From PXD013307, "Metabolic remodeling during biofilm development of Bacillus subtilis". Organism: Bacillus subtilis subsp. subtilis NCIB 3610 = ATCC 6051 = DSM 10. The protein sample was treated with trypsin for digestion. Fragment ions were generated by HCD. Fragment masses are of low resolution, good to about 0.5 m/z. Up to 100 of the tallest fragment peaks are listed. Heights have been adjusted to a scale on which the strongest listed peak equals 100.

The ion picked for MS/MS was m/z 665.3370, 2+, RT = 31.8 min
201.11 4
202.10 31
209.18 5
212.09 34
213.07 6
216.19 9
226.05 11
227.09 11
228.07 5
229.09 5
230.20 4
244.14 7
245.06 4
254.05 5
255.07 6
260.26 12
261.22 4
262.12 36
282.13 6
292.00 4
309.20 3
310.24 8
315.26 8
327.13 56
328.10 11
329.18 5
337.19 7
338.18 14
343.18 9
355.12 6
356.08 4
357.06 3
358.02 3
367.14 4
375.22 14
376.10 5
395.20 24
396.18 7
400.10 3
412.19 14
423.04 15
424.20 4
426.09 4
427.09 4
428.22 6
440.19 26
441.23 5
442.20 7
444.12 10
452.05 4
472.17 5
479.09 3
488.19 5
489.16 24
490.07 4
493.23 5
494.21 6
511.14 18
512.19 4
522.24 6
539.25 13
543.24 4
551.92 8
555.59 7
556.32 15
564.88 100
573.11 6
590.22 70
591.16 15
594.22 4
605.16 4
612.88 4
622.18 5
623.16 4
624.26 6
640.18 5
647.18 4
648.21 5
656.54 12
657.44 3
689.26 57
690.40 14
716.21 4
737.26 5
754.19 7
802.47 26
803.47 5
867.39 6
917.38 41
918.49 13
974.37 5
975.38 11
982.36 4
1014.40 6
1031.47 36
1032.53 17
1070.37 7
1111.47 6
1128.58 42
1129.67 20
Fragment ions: 564.88 [y10^2] | 590.22 [y5] | 689.26 [y6] | 1128.58 [y10] | 917.38 [y8] | 262.12 [y2] | 1031.47 [y9] | 202.10 [b2] | 802.47 [y7] | 489.16 [y4] | 395.20 [b4-18] | 1129.67 [y10+i] | 511.14 [b5-17] | 1032.53 [y9+i] | 591.16 [y5+i] | 375.22 [y3] | 690.40 [y6+i] | 918.49 [y8+i] | 656.54 [precursor-18^2] | 244.14 [y2-18] | 624.26 [b6-17] | 282.13 [b3-17] | 472.17 [y4-17] | 803.47 [y7+i] | 376.10 [y3+i] | 490.07 [y4+i] | 512.19 [b5-17+i]
Sequence: SNPNDLVTNIDK
ID confidence: very strong
Calculated mass: 1328.6572 Da
Matched intensity: 54%
Protein: Inositol-1-monophosphatase (suhB, Q45499)
Position in protein: 36-47
Taxon: Bacillus subtilis
Order not fixed by the main ion series: S1-N2, D11-K12